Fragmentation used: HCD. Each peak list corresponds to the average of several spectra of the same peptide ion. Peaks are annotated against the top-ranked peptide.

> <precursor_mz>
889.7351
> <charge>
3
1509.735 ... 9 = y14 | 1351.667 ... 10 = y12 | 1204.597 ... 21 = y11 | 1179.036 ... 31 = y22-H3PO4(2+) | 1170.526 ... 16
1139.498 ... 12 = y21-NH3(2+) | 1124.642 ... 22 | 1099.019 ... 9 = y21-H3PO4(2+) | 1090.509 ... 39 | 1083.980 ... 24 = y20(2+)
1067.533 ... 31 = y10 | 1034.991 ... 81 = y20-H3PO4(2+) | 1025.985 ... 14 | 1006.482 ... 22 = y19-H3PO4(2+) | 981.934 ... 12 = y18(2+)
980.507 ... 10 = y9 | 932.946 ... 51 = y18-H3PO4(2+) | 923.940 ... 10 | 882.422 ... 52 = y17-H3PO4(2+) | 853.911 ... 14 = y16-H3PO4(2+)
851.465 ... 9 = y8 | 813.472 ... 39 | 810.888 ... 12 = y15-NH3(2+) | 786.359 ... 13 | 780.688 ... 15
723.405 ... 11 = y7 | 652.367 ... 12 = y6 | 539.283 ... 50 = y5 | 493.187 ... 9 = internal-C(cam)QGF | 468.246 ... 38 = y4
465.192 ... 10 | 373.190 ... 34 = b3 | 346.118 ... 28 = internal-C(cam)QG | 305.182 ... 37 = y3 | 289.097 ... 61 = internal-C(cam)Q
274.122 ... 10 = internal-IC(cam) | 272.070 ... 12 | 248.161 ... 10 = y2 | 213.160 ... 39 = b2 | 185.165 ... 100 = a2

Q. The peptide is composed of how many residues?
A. It contains 24 residues.

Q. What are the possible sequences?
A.
* VIC(cam)QGFTGS(ph)QGTFHSEQAIAYGTK	good
* VIC(cam)QGFTGSQGT(ph)FHSEQAIAYGTK	speculative
These differ only in where the modification sits.

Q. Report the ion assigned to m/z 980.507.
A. m/z 980.507, ion y9, the last 9 residues (EQAIAYGTK), charge 1+.

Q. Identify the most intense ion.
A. m/z 185.165 is due to a2, that is, the first 2 residues (VI), charge 1+, minus CO.

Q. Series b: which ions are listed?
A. b2 and b3.

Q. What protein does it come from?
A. Succinate--CoA ligase [ADP-forming] subunit alpha (sucD, P0AGE9), residues 11 to 34.